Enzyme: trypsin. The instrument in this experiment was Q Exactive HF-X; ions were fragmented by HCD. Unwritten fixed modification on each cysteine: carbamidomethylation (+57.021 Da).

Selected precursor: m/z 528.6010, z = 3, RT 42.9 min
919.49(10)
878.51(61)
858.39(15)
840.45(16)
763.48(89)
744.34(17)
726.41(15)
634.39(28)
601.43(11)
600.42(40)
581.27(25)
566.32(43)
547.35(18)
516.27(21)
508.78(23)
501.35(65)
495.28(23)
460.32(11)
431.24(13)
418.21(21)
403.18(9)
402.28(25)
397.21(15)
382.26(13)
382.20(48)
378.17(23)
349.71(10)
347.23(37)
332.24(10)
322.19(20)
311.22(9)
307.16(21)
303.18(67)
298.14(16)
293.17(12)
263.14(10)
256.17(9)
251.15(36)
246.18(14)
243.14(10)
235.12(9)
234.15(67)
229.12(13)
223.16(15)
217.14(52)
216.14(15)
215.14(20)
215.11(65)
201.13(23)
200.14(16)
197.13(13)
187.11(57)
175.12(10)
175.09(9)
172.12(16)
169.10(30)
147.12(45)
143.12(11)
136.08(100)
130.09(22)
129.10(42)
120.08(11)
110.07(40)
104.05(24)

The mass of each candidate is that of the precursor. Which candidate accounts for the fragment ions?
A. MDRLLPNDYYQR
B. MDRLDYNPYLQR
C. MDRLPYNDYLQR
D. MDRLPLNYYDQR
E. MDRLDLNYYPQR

D
Totals of matched b and y ions: 8 for A, 4 for B, 5 for C, 11 for D and 4 for E.

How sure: firm
What each peak is: 104.05 = imm M, 136.08 = imm Y, 175.12 = y1, 303.18 = y2, 307.16 = b5^2, 403.18 = b3, 418.21 = y3, 516.27 = b4, 581.27 = y4, 726.41 = b6, 744.34 = y5, 840.45 = b7, 858.39 = y6